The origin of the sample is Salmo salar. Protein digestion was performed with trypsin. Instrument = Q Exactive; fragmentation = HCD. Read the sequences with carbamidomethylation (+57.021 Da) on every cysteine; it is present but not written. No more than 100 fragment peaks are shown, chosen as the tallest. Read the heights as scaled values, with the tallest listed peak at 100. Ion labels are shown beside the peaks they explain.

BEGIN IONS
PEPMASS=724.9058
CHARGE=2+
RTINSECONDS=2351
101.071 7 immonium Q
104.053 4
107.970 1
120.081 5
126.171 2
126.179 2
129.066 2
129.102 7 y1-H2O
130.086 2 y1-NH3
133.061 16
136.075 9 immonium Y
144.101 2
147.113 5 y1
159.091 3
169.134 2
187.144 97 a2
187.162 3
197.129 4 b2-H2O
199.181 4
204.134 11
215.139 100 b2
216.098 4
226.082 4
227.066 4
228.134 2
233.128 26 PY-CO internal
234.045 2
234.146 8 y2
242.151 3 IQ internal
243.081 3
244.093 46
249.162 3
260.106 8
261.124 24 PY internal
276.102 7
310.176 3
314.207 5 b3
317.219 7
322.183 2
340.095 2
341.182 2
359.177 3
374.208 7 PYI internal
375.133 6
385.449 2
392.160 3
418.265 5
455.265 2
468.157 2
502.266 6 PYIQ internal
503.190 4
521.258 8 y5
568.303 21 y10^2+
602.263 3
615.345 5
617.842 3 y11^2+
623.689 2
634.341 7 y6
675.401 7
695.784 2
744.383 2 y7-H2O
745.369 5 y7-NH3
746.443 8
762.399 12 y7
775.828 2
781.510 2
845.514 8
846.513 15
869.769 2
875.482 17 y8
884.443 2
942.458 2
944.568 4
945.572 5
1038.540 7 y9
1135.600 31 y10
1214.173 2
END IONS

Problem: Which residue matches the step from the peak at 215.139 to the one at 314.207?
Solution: The interval measures 99.068 and matches valine (V), residue mass 99.068.

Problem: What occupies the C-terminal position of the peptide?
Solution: K (lysine).

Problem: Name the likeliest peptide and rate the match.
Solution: TIVPYIQLSAESK (confident, 99%)
Probable co-eluting peptide: DQMQVVAGSLTLGK/2 at m/z 723.88, with y2 204.134, b2 244.093, y3 317.219, b3 375.133, y4 418.265, b4 503.190, b5 602.263, y7 675.401, y8 746.443, y9 845.514